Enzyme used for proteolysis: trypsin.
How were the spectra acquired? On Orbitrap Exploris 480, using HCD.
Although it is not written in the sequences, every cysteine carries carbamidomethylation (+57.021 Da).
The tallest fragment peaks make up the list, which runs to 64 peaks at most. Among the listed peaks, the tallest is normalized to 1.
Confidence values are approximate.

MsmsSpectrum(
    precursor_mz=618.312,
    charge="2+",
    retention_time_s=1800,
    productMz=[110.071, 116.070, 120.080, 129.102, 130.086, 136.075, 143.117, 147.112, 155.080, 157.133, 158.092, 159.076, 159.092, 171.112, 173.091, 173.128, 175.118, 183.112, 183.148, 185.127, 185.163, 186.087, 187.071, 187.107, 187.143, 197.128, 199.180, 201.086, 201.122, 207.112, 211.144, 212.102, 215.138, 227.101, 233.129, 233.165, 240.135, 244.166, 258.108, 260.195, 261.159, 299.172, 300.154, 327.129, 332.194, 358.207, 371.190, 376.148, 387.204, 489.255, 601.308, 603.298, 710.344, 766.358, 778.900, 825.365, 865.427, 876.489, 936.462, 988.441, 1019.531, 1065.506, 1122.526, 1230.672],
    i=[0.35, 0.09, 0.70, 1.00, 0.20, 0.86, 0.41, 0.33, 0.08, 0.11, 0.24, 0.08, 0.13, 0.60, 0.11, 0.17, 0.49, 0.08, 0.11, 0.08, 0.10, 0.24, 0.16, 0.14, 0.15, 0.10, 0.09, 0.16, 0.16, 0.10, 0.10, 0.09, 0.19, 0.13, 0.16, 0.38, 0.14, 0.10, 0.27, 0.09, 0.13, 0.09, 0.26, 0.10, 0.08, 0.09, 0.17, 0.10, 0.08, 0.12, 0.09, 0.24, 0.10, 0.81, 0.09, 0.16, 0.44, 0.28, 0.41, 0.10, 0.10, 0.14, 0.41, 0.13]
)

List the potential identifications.
1) LGEAVYNWQR [confident, 99%]

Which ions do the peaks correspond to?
{"136.075": "Imm-Y", "766.358": "y_5", "171.112": "b_2", "175.118": "y_1", "865.427": "y_6", "1122.526": "y_9", "143.117": "a_2", "936.462": "y_7", "258.108": "GEA internal", "300.154": "b_3", "603.298": "y_4", "158.092": "y_1-NH3", "371.190": "b_4", "187.071": "GE internal", "201.086": "EA internal", "1065.506": "y_8", "159.092": "Imm-W", "489.255": "y_3", "173.091": "EA-CO internal", "159.076": "GE-CO internal"}

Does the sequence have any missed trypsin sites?
There are none.

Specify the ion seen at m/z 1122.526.
The peak at m/z 1122.526 comes from y_9, that is, the last 9 residues (GEAVYNWQR), charge 1+.